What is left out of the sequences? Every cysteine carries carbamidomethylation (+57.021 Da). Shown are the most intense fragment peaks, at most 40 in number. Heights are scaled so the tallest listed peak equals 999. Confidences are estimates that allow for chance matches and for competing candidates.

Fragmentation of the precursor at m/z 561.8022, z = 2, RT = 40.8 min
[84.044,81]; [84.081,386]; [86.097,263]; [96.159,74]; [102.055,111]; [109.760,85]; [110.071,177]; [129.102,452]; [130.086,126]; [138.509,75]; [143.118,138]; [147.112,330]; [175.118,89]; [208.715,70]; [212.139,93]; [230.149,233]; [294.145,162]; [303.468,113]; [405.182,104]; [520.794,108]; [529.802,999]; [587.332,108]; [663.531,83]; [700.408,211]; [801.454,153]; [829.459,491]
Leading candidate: RPYLGIEM[Oxidation]K
Confidence: 99%
PTMs: oxidation on M8 | Calculated monoisotopic mass: 1121.5903 Da | Precursor mass error: -0.4 ppm | Protein match: Membrane serine protease Do (BATR1942_18270, A0ABN3ZEK9) | Residues: 292-300 | Organism: Bacillus atrophaeus | Neutral mass: 1121.590 Da | Order not shown by the fragments: R1-G5
Interpreted peaks: Imm-E-18 (84.044), Imm-K-17 (84.081), Imm-L/I (86.097), Imm-E (102.055), y1-18 (129.102), y1-17 (130.086), y1 (147.112), y2-64 (230.149), y2 (294.145), y3-18 (405.182), parent-64(2+) (529.802), b5 (587.332), b6 (700.408), a7 (801.454), b7 (829.459)

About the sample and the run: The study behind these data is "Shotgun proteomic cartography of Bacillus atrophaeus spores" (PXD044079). The analysed material came from Bacillus atrophaeus ATCC 9372. The sample: strain: ATCC 9372; material: spores; extract: SDS-PAGE single band, trypsin digest. For digestion, trypsin was used. The measurements were made on Q Exactive HF.